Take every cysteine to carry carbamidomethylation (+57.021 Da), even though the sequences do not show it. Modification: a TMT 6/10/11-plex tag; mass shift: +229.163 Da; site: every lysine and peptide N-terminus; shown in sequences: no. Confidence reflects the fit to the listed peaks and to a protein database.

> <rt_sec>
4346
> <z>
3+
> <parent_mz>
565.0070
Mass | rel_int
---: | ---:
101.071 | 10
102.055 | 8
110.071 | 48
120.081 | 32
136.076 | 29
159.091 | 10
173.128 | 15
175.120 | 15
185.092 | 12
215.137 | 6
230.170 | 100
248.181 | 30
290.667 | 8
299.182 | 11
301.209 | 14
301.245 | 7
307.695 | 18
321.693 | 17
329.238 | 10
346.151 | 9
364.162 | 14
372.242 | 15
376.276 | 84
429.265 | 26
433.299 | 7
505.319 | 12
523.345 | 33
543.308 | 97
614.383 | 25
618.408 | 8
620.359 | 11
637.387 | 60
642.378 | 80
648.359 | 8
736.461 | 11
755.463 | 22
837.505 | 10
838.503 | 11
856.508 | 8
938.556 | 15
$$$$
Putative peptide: AQNVITTVNFK 0.99
Mods: only the fixed ones
Theoretical neutral mass: 1691.9976 Da
Intensity explained: 68%
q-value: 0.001
Source protein: Complement factor H (CFH, A0A8C0S2A6)
Protein positions: 816-826
Measured neutral mass: 1691.999 Da
Termini: one end was not made by the enzyme
Assignments: 376.276 y1, 523.345 y2, 637.387 y3, 736.461 y4, 837.505 y5, 938.556 y6, 301.209 b1, 429.265 b2, 543.308 b3, 642.378 b4, 755.463 b5, 856.508 b6, 620.359 y3-NH3, 838.503 b6-H2O, 614.383 a4, 215.137 int IT, 101.071 imm(Q), 120.081 imm(F), 230.170 intact tag

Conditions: The sample analysed here came from Canis lupus. Sample conditions: material: serum. Digest: trypsin. Acquisition was done on Q Exactive.